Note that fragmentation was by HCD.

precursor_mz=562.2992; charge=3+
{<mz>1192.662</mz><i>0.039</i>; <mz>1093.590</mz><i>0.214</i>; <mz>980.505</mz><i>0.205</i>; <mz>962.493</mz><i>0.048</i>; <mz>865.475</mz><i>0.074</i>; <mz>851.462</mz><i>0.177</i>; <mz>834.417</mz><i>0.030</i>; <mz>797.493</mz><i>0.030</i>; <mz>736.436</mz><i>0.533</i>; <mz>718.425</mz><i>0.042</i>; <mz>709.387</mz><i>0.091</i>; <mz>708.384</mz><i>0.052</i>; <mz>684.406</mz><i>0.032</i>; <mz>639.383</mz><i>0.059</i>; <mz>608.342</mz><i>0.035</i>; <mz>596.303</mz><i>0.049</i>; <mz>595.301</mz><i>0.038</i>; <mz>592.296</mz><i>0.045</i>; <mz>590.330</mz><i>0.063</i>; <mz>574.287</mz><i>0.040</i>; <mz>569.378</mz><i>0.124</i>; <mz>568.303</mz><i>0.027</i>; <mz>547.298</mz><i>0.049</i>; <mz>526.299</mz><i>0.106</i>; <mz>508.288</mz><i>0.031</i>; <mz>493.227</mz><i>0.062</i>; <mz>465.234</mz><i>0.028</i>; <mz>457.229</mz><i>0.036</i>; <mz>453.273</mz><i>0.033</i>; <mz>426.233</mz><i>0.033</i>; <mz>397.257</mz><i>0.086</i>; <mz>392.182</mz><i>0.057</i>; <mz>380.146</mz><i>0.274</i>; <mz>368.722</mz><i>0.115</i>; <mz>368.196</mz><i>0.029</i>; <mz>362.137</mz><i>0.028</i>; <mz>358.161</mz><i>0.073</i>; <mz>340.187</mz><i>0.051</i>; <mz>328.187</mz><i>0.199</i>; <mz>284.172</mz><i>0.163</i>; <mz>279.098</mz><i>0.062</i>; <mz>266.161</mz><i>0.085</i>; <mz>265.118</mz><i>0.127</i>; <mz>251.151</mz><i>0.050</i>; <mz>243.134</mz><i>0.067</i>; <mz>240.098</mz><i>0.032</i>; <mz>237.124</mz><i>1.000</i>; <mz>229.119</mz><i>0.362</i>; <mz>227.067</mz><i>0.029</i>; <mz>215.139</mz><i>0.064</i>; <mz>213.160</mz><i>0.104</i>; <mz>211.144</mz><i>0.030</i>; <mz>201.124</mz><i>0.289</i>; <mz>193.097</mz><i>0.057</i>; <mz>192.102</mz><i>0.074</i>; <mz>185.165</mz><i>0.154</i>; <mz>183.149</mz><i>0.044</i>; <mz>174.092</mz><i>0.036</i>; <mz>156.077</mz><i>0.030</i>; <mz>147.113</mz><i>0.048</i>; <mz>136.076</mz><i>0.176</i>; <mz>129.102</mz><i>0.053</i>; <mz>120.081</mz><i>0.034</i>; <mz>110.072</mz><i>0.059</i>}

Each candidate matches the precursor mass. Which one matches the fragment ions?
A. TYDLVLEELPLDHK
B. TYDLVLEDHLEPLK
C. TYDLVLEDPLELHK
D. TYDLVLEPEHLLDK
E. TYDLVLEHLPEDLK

Which one? C, TYDLVLEDPLELHK.

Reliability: 99%
Fragment annotation: 147.113 (y1) | 284.172 (y2) | 397.257 (y3) | 526.299 (y4) | 639.383 (y5) | 736.436 (y6) | 368.722 (y6++) | 851.462 (y7) | 426.233 (y7++) | 980.505 (y8) | 1093.590 (y9) | 547.298 (y9++) | 1192.662 (y10) | 265.118 (b2) | 380.146 (b3) | 493.227 (b4) | 592.296 (b5) | 834.417 (b7) | 129.102 (y1-H2O) | 266.161 (y2-H2O) | 508.288 (y4-H2O) | 718.425 (y6-H2O) | 962.493 (y8-H2O) | 362.137 (b3-H2O) | 574.287 (b5-H2O) | 237.124 (a2) | 465.234 (a4) | 183.149 (internal-PL-CO) | 185.165 (internal-LV-CO) | 201.124 (internal-DL-CO) | 211.144 (internal-PL) | 213.160 (internal-LV) | 215.139 (internal-LE-CO) | 229.119 (internal-DL) | 243.134 (internal-LE) | 251.151 (internal-LH) | 279.098 (internal-YD) | 328.187 (internal-DLV) | 340.187 (internal-PLE) | 358.161 (internal-LED) | 392.182 (internal-YDL) | 453.273 (internal-PLEL) | 457.229 (internal-VLED) | 590.330 (internal-PLELH) | 110.072 (Imm-H) | 136.076 (Imm-Y)